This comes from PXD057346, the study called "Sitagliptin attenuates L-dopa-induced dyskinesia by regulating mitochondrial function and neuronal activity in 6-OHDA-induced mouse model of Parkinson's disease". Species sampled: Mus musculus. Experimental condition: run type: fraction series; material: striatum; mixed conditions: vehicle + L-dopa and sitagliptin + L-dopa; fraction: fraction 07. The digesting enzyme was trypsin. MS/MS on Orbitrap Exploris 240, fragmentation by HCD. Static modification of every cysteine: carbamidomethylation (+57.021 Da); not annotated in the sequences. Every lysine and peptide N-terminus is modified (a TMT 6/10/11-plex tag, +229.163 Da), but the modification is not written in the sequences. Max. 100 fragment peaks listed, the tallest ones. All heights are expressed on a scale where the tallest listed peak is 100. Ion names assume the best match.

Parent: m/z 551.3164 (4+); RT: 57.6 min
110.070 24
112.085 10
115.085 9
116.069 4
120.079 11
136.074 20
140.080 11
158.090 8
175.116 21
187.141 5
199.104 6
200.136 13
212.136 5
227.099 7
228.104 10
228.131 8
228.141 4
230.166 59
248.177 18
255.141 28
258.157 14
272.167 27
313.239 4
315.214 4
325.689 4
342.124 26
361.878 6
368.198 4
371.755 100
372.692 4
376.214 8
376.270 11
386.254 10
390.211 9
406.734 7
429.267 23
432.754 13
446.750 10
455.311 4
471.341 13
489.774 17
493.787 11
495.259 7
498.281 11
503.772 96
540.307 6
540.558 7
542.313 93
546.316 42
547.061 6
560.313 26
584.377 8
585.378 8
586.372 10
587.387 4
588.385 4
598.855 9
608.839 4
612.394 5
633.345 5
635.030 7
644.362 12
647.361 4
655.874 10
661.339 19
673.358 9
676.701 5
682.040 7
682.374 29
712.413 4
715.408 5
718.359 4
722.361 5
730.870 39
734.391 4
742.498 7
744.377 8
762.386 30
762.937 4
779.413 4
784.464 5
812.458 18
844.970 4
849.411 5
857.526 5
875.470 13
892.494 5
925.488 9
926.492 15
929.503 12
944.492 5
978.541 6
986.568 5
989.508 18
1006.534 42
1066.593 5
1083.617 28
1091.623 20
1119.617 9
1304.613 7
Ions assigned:
175.116,y1
272.167,y2
315.214,y3^2
742.498,y4
371.755,y4^2
857.526,y5
429.267,y5^2
986.568,y6
493.787,y6^2
1083.617,y7
542.313,y7^2
361.878,y7^3
598.855,y8^2
655.874,y9^2
712.413,y10^2
762.937,y11^2
258.157,b2^2
779.413,b4
390.211,b4^2
892.494,b5
446.750,b5^2
1006.534,b6
503.772,b6^2
1119.617,b7
560.313,b7^2
608.839,b8^2
673.358,b9^2
730.870,b10^2
644.362,b12^3
158.090,y1-17
255.141,y2-17
612.394,y3-17
1066.593,y7-17
647.361,y9-17^2
498.281,b2-17
661.339,b3-17
762.386,b4-17
875.470,b5-17
989.508,b6-17
495.259,b6-17^2
722.361,b10-17^2
978.541,a6
1091.623,a7
547.061,parent-17^4
199.104,int. PE-28
200.136,int. IN-28
227.099,int. PE
228.131,int. IN
342.124,int. PED
455.311,int. KP
471.341,int. LK
715.408,int. EDLK
812.458,int. PEDLK
112.085,imm R-17
136.074,imm Y
230.166,intact tag
Ranking: {"ERYTINIPEDLKPR": "very strong"}
Backbone bonds with an ion: 12 of 13; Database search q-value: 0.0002; Organism: Mus musculus; Observed mass: 2201.236 Da